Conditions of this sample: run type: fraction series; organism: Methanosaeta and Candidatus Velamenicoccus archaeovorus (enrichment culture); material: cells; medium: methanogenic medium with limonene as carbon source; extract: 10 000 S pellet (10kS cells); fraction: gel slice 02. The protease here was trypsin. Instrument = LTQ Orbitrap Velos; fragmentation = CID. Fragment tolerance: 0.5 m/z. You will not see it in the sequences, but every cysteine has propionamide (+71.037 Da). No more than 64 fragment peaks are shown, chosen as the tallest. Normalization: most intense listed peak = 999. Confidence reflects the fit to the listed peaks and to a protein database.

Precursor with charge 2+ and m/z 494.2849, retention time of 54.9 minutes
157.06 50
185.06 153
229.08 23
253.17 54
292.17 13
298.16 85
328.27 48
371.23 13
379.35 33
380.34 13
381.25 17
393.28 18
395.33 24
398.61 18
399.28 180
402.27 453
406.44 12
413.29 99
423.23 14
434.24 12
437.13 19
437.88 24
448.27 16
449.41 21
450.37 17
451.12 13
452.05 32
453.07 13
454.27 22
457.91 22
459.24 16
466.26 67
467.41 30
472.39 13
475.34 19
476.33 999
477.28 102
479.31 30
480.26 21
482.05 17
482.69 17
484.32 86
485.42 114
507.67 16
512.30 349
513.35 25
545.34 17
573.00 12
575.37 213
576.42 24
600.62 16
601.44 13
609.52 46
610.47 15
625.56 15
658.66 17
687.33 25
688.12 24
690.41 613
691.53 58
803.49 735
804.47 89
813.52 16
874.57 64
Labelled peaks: 185.06 [b2], 298.16 [b3], 379.35 [y3], 395.33 [b4-H2O], 402.27 [y7++], 413.29 [b4], 437.88 [y8++], 476.33 [y4], 477.28 [y4 isotope], 484.32 [a5], 485.42 [precursor-H2O++], 512.30 [b5], 513.35 [b5 isotope], 575.37 [y5], 576.42 [y5 isotope], 609.52 [b6], 610.47 [b6 isotope], 690.41 [y6], 691.53 [y6 isotope], 803.49 [y7], 804.47 [y7 isotope], 874.57 [y8]
Peptide: LAIDVPGFR
Chance of being right: 99%
Close rivals: none found
Mods: none; Monoisotopic mass: 986.5549 Da; Mass error: +0.3 ppm